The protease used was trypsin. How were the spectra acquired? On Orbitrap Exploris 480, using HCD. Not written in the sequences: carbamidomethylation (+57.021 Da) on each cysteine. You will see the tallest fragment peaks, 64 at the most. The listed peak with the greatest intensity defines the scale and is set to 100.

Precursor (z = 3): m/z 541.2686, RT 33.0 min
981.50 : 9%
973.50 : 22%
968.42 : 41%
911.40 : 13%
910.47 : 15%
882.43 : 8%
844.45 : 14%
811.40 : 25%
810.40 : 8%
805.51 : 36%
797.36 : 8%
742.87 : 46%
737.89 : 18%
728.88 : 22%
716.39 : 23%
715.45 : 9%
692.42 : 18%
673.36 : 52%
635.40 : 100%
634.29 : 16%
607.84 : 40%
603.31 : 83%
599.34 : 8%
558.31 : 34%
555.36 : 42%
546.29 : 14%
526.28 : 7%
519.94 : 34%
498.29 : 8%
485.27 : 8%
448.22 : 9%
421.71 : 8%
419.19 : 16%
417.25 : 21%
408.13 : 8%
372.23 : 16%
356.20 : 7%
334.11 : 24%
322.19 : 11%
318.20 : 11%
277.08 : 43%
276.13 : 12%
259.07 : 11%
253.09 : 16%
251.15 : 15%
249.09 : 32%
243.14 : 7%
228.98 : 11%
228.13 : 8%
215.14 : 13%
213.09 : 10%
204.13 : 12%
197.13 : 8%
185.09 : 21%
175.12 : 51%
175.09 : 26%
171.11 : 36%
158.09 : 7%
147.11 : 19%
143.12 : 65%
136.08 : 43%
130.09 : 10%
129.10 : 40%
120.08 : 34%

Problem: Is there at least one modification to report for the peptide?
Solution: Yes, it carries oxidation on M1 and methylation on K5.

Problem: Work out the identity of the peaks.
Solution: [(175.12, "y1"), (417.25, "y3"), (546.29, "y4"), (603.31, "y5"), (716.39, "y6"), (844.45, "y7"), (973.50, "y8"), (558.31, "y9++"), (607.84, "y10++"), (673.36, "y11++"), (737.89, "y12++"), (277.08, "b2"), (408.13, "b3"), (158.09, "y1-NH3"), (728.88, "y12-H2O++"), (213.09, "b2-CH4SO"), (259.07, "b2-H2O"), (249.09, "a2"), (519.94, "prec-CH4SO+++"), (811.40, "prec++")]

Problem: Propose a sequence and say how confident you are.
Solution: M[Oxidation]EMVK[Methyl]EQIGELER [probable, 90%]

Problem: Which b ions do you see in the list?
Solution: b2 and b3.

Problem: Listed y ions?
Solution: y1, y3, y4, y5, y6, y7, y8, y9, y10, y11 and y12.

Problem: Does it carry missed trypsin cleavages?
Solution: Missed cleavages: none.

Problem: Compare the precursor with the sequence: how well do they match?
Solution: By calculation the m/z is 541.2690, which means an error of -0.7 ppm.